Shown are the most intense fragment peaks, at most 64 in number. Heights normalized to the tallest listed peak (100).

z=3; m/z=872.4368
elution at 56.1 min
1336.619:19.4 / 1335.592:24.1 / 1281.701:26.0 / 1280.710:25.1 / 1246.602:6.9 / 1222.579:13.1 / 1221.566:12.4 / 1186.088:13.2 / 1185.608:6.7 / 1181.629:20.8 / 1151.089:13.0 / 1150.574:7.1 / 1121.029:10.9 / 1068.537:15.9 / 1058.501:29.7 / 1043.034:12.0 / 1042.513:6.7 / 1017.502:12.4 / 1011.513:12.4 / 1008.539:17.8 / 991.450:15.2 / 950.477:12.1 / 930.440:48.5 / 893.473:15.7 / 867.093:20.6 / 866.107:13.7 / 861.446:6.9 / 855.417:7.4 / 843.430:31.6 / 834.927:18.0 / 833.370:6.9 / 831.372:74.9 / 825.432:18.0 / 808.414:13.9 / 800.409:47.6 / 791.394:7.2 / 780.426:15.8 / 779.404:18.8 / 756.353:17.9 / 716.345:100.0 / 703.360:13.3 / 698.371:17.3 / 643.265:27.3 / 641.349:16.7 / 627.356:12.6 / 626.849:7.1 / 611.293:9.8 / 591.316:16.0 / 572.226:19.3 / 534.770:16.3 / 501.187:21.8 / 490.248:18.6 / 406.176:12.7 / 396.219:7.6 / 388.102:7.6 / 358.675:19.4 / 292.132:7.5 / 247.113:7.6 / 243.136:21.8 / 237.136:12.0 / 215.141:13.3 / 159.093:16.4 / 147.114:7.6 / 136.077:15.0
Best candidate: VHAFLEQWGLVNYQVDPESRPM (99%)
Modified residues: none | Chemical formula: C119H175N31O34S | Theoretical neutral mass: 2614.2638 Da | Protein: SWI/SNF complex subunit SMARCC1 (SMARCC1, Q92922) | Position in protein: 525-546 | Observed mass: 2614.289 Da
What each peak is: y2 (247.113) | y4 (490.248) | y6 (716.345) | y6(2+) (358.675) | y7 (831.372) | y8 (930.440) | y9 (1058.501) | y10 (1221.566) | b2 (237.136) | b7 (825.432) | b8 (1011.513) | b9 (1068.537) | b9(2+) (534.770) | b10 (1181.629) | b10(2+) (591.316) | b13(2+) (779.404) | b14(2+) (843.430) | b16(2+) (950.477) | b14-NH3(2+) (834.927) | LE-CO internal (215.141) | LE internal (243.136) | YQ internal (292.132) | NYQ internal (406.176) | immonium Y (136.077) | immonium W (159.093) | y10 iso1 (1222.579)

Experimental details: The sample derives from Homo sapiens. Note that fragmentation was by HCD.